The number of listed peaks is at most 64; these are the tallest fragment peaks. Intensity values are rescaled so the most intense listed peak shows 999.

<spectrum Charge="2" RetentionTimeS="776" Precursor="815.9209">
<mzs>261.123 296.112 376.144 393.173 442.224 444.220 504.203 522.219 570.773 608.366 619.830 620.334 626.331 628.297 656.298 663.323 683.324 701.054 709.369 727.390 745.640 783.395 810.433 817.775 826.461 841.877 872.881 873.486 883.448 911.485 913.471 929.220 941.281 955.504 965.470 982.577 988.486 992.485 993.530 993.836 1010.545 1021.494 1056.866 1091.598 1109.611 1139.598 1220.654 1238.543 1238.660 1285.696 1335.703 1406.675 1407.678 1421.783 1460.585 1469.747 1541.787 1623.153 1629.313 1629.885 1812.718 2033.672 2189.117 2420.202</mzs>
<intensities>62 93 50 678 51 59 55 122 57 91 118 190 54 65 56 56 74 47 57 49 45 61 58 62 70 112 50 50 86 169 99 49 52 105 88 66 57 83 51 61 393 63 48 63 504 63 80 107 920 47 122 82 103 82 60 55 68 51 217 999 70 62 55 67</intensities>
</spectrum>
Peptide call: VPSPKVSDTVVEPYN 0.99
Mods: none | Precursor mass error: +1.4 ppm | Matched intensity: 45%
Labelled peaks:
- 261.123: int(PY)
- 376.144: y3-NH3
- 393.173: y3
- 504.203: y4-H2O
- 522.219: y4
- 608.366: b6
- 619.830: b12^2+
- 810.433: b8
- 911.485: b9
- 993.530: b10-NH3
- 1010.545: b10
- 1091.598: b11-H2O
- 1109.611: b11
- 1220.654: b12-H2O
- 1238.660: b12
- 1335.703: b13

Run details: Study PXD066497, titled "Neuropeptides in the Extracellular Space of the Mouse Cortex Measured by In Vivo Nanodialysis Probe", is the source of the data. Species: Mus musculus. Keep in mind that nobody digested this sample with a protease before measuring it. Measurements were performed with timsTOF Pro as the instrument.